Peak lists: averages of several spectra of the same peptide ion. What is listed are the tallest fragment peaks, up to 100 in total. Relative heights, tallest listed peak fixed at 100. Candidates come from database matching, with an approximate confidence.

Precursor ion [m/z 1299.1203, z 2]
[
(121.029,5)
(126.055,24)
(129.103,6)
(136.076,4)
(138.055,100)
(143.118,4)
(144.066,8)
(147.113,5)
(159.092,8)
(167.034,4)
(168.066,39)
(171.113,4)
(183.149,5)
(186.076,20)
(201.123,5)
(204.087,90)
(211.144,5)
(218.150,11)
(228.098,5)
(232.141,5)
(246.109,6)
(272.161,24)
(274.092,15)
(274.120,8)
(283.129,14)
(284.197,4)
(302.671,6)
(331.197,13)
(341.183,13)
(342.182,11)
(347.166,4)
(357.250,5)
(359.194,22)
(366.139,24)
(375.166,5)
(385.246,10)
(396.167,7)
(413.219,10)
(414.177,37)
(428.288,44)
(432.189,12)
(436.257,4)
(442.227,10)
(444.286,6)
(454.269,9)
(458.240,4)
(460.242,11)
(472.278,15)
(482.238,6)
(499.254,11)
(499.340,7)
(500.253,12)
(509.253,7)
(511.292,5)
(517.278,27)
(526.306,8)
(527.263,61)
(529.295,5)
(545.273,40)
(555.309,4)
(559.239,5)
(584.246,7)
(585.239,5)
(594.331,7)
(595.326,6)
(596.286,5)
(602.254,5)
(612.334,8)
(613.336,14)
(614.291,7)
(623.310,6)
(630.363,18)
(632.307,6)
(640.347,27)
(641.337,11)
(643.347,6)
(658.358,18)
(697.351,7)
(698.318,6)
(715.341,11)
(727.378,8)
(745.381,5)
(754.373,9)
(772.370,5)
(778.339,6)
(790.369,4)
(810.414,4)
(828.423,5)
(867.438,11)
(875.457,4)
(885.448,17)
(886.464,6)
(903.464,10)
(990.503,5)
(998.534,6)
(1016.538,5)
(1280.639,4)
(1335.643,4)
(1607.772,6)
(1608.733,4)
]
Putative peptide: DKYAGQDIVSNASC[Carbamidomethyl]TTNC[Carbamidomethyl]LAPLAK, probability 90%
Modifications: carbamidomethylation on C14 and carbamidomethylation on C18
Intensity explained: 8%
Cleavages seen: 7 of 23
Order not shown by the fragments: D1-D7, I8-V9, S10-A12, S13-T16, N17-A20, P21-L22
Peaks accounted for:
* 147.113 = y1
* 218.150 = y2
* 428.288 = y4
* 886.464 = y8
* 1335.643 = y12
* 1607.772 = y15
* 778.339 = b7
* 990.503 = b9
* 129.103 = y1-18
* 201.123 = y2-17
* 136.076 = imm. Y

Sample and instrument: Origin (species): Escherichia coli. MS2 fragmentation method: HCD.